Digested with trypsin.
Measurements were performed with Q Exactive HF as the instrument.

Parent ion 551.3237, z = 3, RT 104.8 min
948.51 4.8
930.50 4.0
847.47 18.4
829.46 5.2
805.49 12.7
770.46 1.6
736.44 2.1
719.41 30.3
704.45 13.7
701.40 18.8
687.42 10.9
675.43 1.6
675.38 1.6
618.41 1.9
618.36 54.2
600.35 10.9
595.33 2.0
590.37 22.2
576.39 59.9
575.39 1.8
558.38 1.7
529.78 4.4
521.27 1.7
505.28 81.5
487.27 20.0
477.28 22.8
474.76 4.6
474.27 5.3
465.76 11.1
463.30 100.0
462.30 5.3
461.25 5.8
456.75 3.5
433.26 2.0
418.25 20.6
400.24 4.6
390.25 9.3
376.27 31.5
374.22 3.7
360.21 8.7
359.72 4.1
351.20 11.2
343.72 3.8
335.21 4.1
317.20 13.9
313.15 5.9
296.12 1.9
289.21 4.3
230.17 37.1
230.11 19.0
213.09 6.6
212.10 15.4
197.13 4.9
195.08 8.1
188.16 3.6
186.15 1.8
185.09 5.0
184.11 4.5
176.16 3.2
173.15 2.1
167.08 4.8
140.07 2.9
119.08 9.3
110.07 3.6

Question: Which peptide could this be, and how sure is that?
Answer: (tmt)-STSITQTQLSK(tmt)
How sure: 0.99

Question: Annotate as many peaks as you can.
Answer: 376.27 -> y(1), 463.30 -> y(2), 576.39 -> y(3), 704.45 -> y(4), 805.49 -> y(5), 317.20 -> b(1), 418.25 -> b(2), 505.28 -> b(3), 618.36 -> b(4), 719.41 -> b(5), 847.47 -> b(6), 948.51 -> b(7), 558.38 -> y(3)-H2O, 687.42 -> y(4)-NH3, 343.72 -> y(4)-H2O++, 400.24 -> b(2)-H2O, 487.27 -> b(3)-H2O, 600.35 -> b(4)-H2O, 701.40 -> b(5)-H2O, 829.46 -> b(6)-H2O, 930.50 -> b(7)-H2O, 289.21 -> a(1), 390.25 -> a(2), 477.28 -> a(3), 590.37 -> a(4), 212.10 -> int. TQ-H2O, 230.11 -> int. TQ, 230.17 -> whole tag

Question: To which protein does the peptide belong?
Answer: NADH-ubiquinone oxidoreductase chain 5 (Mt-nd5, P11661, Rattus norvegicus), residues 564 to 574 (shared; other genes: 1).